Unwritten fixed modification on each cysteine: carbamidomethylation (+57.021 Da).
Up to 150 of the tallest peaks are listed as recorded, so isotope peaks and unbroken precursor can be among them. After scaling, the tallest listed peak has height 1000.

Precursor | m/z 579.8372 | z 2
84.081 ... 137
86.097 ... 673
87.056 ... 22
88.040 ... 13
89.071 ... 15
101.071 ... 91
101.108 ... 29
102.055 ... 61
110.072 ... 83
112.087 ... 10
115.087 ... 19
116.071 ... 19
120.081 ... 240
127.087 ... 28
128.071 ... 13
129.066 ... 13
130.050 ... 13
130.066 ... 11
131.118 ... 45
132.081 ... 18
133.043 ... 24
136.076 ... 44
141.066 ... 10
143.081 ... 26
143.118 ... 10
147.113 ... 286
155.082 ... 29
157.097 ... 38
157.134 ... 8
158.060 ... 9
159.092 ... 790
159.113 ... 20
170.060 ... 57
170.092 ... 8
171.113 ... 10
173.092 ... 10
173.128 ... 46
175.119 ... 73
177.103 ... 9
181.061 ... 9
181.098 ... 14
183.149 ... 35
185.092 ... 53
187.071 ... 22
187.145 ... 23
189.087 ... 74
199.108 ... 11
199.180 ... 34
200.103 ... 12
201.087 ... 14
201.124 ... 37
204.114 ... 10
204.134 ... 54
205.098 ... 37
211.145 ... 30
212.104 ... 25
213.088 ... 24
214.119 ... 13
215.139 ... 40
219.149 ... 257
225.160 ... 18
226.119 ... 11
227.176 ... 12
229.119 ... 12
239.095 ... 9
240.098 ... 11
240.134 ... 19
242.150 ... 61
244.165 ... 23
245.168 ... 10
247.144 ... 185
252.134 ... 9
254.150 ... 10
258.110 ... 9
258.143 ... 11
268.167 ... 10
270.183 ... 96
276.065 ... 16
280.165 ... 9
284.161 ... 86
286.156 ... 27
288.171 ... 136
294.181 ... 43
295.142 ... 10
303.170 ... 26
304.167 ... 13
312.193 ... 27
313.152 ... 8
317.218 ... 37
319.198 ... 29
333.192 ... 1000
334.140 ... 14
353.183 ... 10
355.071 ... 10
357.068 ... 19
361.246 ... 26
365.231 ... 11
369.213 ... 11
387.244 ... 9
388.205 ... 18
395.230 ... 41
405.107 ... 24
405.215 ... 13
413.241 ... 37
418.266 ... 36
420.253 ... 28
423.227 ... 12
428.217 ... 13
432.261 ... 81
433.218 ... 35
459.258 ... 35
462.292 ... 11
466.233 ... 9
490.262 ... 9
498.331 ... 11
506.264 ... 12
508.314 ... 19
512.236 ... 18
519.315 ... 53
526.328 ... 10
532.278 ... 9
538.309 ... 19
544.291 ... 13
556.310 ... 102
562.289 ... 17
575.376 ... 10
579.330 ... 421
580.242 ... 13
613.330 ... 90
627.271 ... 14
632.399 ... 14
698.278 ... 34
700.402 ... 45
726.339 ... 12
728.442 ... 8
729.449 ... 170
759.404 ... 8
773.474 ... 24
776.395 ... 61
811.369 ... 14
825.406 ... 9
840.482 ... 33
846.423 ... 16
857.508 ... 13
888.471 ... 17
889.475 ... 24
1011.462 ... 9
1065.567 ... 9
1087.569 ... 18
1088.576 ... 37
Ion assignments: immonium L/I = 86.10; y1+ = 147.11; y7+ = 729.45; immonium K-NH3 = 84.08; immonium Q = 101.07; b3-H2O+ = 284.16; b2+ = 189.09; y2+ = 204.13; y5+ = 519.32; PIT-H2O internal = 294.18; PITT internal = 413.24; y3+ = 317.22; y4+ = 418.27; y8-NH3+ = 840.48; immonium K = 101.11; y8-H2O++ = 420.25; PIT internal = 312.19; y6+ = 632.40; y8+ = 857.51; y7++ = 365.23
First choice: TSLQPITTLGK
Confidence: secure, 99%
Elemental formula: C51H91N13O17
Theoretical neutral mass: 1157.6656 Da
Error: -5.0 ppm
Matched intensity: 25%
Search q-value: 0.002
From protein: Inactive tyrosine-protein kinase 7 (PTK7, A0A8C0QD72)
Residues: 794-804
Organism: Canis lupus
Measured neutral mass: 1157.660 Da

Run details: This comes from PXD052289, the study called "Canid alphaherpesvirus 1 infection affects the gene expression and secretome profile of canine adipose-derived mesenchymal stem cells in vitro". Organism of origin: Canis lupus familiaris. Sample conditions: material: secretome (conditioned medium) of adipose-derived mesenchymal stem cells; medium: DMEM low glucose. The proteins had been digested by trypsin. Mass spectrometer: Q Exactive Plus.